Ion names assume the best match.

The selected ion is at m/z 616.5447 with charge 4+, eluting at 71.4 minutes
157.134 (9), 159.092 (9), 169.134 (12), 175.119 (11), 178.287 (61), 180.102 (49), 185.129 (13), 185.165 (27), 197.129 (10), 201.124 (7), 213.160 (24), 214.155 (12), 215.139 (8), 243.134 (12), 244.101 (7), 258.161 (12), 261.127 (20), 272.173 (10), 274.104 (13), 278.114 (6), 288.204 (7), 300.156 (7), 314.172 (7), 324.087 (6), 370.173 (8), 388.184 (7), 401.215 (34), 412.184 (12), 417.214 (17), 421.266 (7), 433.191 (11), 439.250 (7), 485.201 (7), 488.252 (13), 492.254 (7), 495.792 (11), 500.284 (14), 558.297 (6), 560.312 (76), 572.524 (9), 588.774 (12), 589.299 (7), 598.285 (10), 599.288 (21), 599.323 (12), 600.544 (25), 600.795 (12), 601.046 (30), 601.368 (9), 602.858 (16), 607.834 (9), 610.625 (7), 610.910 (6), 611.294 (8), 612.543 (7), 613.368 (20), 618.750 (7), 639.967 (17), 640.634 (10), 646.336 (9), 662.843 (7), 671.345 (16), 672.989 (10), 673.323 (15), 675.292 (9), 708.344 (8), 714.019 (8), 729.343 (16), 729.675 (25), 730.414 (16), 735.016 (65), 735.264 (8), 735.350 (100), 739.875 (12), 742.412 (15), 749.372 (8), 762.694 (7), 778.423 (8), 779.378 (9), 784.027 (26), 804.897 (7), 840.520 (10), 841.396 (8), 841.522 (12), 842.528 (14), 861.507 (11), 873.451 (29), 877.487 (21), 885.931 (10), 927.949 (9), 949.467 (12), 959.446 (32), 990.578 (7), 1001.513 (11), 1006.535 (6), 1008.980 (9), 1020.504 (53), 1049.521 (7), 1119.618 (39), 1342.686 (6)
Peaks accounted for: 159.09 imm. W, 175.12 y1, 197.13 b2-CH4SO, 261.13 b2, 288.20 y2, 314.17 int ELA, 433.19 int M(ox)WV, 558.30 y9²⁺, 600.54 precursor-CH4SO⁴⁺, 600.80 precursor-CH4SO⁴⁺ 13C, 601.05 precursor-CH4SO⁴⁺ 13C2, 601.37 y5, 639.97 y15³⁺, 671.35 y11²⁺, 672.99 y16³⁺, 673.32 y16³⁺ 13C, 730.41 y6, 735.02 y17³⁺, 735.35 y17³⁺ 13C, 739.88 y12²⁺, 784.03 y18³⁺, 877.49 y7, 885.93 y14²⁺, 959.45 y15²⁺, 1008.98 y16²⁺
Sequence: IM(ox)WVM(ox)YEHPETHFEELALR
Probability: 99%
PTMs: oxidation on M2 and oxidation on M5
Formula: C112H163N27O32S2
Protein match: Bifunctional aldehyde-alcohol dehydrogenase AdhE (adhE, P0A9Q8)
Position in protein: 554-572
Precursor neutral mass: 2462.150 Da

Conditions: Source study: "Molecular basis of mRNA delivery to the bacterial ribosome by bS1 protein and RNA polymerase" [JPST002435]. Species sampled: Escherichia coli. Sample details: fraction: peptide SEC fraction 10. The protease here was trypsin. Fragmentation: HCD; instrument: Orbitrap Fusion Lumos.